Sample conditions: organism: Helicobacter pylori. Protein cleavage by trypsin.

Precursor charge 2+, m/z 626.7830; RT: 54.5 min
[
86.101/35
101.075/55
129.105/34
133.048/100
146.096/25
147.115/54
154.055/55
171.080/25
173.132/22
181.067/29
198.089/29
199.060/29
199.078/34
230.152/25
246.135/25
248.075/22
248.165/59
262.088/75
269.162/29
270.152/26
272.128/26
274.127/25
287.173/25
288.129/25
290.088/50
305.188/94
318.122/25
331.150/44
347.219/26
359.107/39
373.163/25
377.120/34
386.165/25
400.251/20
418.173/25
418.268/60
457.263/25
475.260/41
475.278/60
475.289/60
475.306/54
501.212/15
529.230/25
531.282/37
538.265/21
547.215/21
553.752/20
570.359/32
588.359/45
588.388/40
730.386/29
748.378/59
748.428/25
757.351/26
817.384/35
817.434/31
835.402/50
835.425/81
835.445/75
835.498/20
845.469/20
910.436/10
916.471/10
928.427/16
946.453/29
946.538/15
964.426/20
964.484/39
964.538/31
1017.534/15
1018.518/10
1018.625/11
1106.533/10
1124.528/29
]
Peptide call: GAC[Carbamidomethyl]ESC[Carbamidomethyl]LGLGTK
Confidence: 99%
Could also be: none close
Modified residues: carbamidomethylation on C3 and carbamidomethylation on C6 | Theoretical neutral mass: 1251.5588 Da | Precursor mass error: -5.8 ppm | Explained intensity: 30% | Observed mass: 1251.551 Da | Residues the ladder does not order: G1-A2, S5-C6
Assigned peaks: 129.11 = y1-H2O, 147.12 = y1, 230.15 = y2-H2O, 248.17 = y2, 287.17 = y3-H2O, 305.19 = y3, 400.25 = y4-H2O, 418.27 = y4, 475.29 = y5, 553.75 = y10-H2O++, 570.36 = y6-H2O, 588.39 = y6, 730.39 = y7-H2O, 817.43 = y8-H2O, 835.43 = y8, 946.45 = y9-H2O, 964.48 = y9, 1124.53 = y10